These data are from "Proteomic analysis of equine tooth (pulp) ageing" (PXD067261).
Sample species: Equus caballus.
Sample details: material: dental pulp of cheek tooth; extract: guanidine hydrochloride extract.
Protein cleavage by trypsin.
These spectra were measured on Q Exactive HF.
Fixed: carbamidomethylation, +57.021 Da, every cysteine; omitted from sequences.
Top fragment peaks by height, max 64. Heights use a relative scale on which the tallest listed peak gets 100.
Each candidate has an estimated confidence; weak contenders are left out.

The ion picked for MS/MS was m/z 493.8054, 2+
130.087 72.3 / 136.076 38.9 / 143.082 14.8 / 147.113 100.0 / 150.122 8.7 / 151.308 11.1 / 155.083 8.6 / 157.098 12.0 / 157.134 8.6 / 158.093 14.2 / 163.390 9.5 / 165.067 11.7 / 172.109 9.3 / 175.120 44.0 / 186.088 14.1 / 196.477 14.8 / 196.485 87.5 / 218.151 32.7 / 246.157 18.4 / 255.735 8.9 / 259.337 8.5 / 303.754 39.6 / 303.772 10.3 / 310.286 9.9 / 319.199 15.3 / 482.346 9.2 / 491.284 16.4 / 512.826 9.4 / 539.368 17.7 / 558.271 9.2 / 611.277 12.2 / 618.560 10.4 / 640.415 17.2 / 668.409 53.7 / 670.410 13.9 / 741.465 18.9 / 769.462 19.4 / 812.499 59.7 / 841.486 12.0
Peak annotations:
* 130.087 = y1-NH3
* 147.113 = y1
* 218.151 = y2
* 319.199 = y3
* 482.346 = b4
* 539.368 = b5
* 640.415 = a6
* 668.409 = b6
* 741.465 = a7
* 769.462 = b7
Candidates, best first:
- RVLLGETAK, confident, 99%
Modified residues: none
Calculated monoisotopic mass: 985.5920 Da
Mass error: +4.3 ppm
Share of listed intensity explained: 39%
Cleavages seen: 5 of 8
Species: Equus caballus
Precursor neutral mass: 985.596 Da
Order not shown by the fragments: R1-L4